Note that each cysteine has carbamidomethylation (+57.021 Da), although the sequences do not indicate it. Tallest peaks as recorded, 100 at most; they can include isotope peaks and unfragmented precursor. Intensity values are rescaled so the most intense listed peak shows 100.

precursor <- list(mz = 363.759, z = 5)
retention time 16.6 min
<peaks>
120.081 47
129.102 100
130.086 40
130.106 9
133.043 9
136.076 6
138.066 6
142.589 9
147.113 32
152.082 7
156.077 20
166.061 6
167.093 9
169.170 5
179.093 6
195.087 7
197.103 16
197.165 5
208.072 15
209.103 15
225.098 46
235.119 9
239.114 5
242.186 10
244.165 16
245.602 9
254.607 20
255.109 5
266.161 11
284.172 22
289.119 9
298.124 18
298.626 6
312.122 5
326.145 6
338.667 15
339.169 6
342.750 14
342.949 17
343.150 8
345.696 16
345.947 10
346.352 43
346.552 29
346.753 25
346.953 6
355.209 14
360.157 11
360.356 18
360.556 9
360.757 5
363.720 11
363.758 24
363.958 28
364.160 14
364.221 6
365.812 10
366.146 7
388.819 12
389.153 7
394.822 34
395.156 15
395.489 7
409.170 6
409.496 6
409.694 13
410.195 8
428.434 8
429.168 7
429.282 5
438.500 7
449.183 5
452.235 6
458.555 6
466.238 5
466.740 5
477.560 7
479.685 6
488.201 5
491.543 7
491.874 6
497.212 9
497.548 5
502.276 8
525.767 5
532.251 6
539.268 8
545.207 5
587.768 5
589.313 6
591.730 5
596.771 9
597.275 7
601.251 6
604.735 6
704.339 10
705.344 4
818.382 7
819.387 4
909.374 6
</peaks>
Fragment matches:
120.081,immonium F
129.102,y1-18
130.086,y1-17
130.106,y1-18 M+1
133.043,immonium C(cam)
142.589,y2(2+)
147.113,y1
197.103,a2
225.098,b2
266.161,y2-18
284.172,y2
312.122,b5(2+)
326.145,b3
346.352,y13(5+)
346.552,y13(5+) M+1
346.753,y13(5+) M+2
346.953,y13(5+) M+3
355.209,y3
360.157,precursor-18(5+)
360.356,precursor-17(5+)
360.556,precursor-17(5+) M+1
360.757,precursor-17(5+) M+2
363.758,precursor(5+)
363.958,precursor(5+) M+1
364.160,precursor(5+) M+2
394.822,b9(3+)
395.156,b9(3+) M+1
395.489,b9(3+) M+2
438.500,b10(3+)
452.235,y7(2+)
497.212,y11(3+)
497.548,y11(3+) M+1
502.276,y4
532.251,y8(2+)
587.768,y9-18(2+)
591.730,b9(2+)
596.771,y9(2+)
597.275,y9(2+) M+1
Peptide matches:
- SHTCHECNRMFAHK (0.99)
Modifications: only the fixed ones
Theoretical neutral mass: 1813.7559 Da
Cleavages seen: 11 of 13
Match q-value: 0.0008
Protein match: Transcriptional repressor CTCFL-like (LOC113503682, A0A7E5WLA4)
Protein positions: 475-488
Residues the ladder does not order: C4-H5, N8-R9

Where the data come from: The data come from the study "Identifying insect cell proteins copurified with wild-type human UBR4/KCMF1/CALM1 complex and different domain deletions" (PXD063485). Sampled organism(s): Trichoplusia ni. The sample: strain: High Five cells; material: purified recombinant human UBR4/KCMF1/CALM1 complex with copurified insect proteins; extract: HisTrap affinity and size-exclusion purification. Proteolysis: trypsin. Mass spectrometer Orbitrap Exploris 480, fragmentation HCD.